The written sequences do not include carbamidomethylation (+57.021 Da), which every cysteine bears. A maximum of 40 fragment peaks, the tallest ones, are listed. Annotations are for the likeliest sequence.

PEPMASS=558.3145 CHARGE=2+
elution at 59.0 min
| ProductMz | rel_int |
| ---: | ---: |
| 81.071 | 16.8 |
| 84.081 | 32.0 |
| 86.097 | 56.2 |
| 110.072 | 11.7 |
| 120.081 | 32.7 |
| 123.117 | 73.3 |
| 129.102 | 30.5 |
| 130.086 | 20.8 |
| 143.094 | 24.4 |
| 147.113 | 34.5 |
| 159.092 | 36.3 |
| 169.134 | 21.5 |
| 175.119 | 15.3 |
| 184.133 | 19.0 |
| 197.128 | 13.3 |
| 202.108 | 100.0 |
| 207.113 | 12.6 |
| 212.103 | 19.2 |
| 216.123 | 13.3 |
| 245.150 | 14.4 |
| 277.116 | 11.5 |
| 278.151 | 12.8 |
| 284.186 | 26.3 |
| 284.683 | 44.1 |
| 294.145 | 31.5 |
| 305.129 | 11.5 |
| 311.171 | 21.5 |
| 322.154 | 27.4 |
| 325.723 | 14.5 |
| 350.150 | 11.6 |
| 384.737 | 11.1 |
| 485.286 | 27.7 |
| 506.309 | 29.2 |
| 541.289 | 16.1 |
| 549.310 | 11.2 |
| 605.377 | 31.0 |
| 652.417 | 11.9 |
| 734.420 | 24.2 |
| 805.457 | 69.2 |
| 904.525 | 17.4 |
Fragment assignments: y(1)+ +R at 175.119, y(4)+ +FIA at 506.309, y(5)+ +V at 605.377, y(6)+ +E at 734.420, y(7)+ +A at 805.457, y(8)+ +V at 904.525, b(2)+ +NP at 212.103, b(3)+ +V at 311.171, b(3)-NH3+ at 294.145, p-H2O++ at 549.310, Imm-L/I at 86.097, Imm-F at 120.081
Best hit: NPVAEVFIAR - 0.99
PTMs: none
Cleavages seen: 6 of 9
Order not fixed by the main ion series: N1-P2, F7-A9

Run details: The sample was prepared from Ectocarpus siliculosus. Conditions of this sample: strain: Ec32; material: histones from isolated nuclei; extract: acid-extracted histones, SDS-PAGE gel band, protease digest. The sample was digested using trypsin. The spectra come from Q Exactive HF-X, and fragmentation was by HCD.